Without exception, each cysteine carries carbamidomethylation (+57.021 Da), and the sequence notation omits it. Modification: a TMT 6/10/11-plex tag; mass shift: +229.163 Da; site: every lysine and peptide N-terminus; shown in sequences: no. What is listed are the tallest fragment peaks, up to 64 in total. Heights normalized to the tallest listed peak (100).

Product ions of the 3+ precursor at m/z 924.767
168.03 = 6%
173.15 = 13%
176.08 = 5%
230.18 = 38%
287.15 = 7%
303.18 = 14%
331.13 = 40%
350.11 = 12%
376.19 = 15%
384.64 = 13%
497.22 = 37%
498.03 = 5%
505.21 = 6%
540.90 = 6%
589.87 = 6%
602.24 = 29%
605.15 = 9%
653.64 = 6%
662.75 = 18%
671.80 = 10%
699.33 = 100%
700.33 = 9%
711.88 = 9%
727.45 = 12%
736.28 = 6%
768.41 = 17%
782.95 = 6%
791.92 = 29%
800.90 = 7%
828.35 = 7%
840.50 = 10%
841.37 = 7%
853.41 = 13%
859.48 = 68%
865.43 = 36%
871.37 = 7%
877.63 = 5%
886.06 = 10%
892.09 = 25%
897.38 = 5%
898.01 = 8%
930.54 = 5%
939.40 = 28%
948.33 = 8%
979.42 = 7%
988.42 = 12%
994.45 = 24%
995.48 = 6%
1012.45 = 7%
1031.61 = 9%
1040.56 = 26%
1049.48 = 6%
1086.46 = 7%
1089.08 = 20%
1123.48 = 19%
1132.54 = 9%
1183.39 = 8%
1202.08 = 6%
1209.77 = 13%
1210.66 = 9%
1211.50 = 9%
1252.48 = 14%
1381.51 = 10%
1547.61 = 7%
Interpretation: TPS[Phospho]PKEEDEEPES[Phospho]PPEK 0.98
Mods: phosphorylation on S3 and phosphorylation on S13
Formula: C105[13C]12H187N22[15N]3O47P2
Theoretical neutral mass: 2771.2800 Da
Share of listed intensity explained: 59%
Backbone bonds with an ion: 8 of 16
Source protein: Nuclear ubiquitous casein and cyclin-dependent kinase substrate 1 (NUCKS1, Q9H1E3)
Neutral mass: 2771.279 Da
Residues whose order the peaks leave open: P2-K5, E7-D8, E9-S13
Assigned peaks: 303.18 = a1, 331.13 = b1, 350.11 = y4²⁺, 376.19 = y1, 384.64 = y5-H3PO4²⁺, 497.22 = b3-H3PO4, 498.03 = b3-H3PO4+i, 505.21 = y2, 540.90 = b6-H3PO4²⁺, 589.87 = b6²⁺, 602.24 = y3, 605.15 = b7-H3PO4²⁺, 662.75 = b8-H3PO4²⁺, 699.33 = y4, 700.33 = y4+i, 711.88 = b8²⁺, 727.45 = b9-H3PO4²⁺, 768.41 = y5-H3PO4, 791.92 = b10-H3PO4²⁺, 840.50 = b11-H3PO4²⁺, 853.41 = y12-H2O²⁺, 892.09 = p-H3PO4³⁺, 897.38 = y6-H3PO4, 988.42 = b13-H3PO4²⁺, 994.45 = y7-H3PO4, 1031.61 = b5-H2O, 1040.56 = y14-H3PO4²⁺, 1049.48 = b5, 1123.48 = y8-H3PO4, 1209.77 = b7-H3PO4, 1210.66 = b7-H3PO4+i, 1252.48 = y9-H3PO4

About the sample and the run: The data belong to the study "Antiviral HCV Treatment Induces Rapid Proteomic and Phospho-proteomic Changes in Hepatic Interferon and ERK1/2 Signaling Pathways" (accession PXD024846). Sample organism: Homo sapiens. Recorded for this sample: material: liver biopsy; clinical group: chronic hepatitis C virus infection; treatment: before and after direct-acting antiviral therapy mixed in TMT plex. For these measurements the instrument was Orbitrap Fusion. Fragments were measured at unit resolution, so match them within 0.5 m/z.